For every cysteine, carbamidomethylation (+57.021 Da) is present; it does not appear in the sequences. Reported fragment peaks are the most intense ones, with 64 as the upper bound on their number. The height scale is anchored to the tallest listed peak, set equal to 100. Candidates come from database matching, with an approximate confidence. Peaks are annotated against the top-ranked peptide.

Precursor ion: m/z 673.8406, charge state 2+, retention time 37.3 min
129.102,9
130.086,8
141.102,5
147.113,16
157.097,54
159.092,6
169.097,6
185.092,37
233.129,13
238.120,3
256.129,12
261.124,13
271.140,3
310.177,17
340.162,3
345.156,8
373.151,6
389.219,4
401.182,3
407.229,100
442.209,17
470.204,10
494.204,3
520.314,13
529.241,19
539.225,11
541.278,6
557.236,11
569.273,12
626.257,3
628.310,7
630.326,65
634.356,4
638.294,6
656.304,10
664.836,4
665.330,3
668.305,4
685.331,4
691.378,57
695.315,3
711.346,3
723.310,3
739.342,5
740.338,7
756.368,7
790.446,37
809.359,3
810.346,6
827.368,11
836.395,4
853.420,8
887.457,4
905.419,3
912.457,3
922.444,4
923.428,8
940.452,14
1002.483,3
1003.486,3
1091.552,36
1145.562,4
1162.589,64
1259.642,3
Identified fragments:
129.10: y1-H2O
130.09: y1-NH3
141.10: internal-PA-CO
147.11: y1
157.10: a2
169.10: internal-PA
185.09: b2
233.13: internal-PY-CO
238.12: b3-H2O
256.13: b3
261.12: internal-PY
271.14: internal-VGN
310.18: y2
373.15: internal-AN(-nh3)GF
389.22: y3-H2O
401.18: internal-N(-nh3)GFV
407.23: y3
470.20: internal-PAN(-nh3)GF
520.31: y4
529.24: a6
539.23: b6-H2O
557.24: b6
569.27: internal-PAN(-nh3)GFV
628.31: a7
630.33: y12 2+
634.36: y5
638.29: b7-H2O
656.30: b7
664.84: precursor-H2O 2+
665.33: precursor-NH3 2+
691.38: y6
695.32: b8-H2O
790.45: y7
809.36: b9-H2O
810.35: b9-NH3
827.37: b9
912.46: a10
922.44: b10-H2O
923.43: b10-NH3
940.45: b10
1091.55: y10
1145.56: y11-NH3
1162.59: y11
1259.64: y12
ID: SPAN(-nh3)GFVGNLPYK
ID confidence: fair, 70%
Measured neutral mass: 1345.667 Da

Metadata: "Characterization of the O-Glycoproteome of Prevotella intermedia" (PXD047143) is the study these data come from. The sample was prepared from Prevotella intermedia ATCC 25611 = DSM 20706. Sample details: strain: ATCC 25611. enzyme=trypsin. What were the spectra measured on? Orbitrap Fusion Lumos.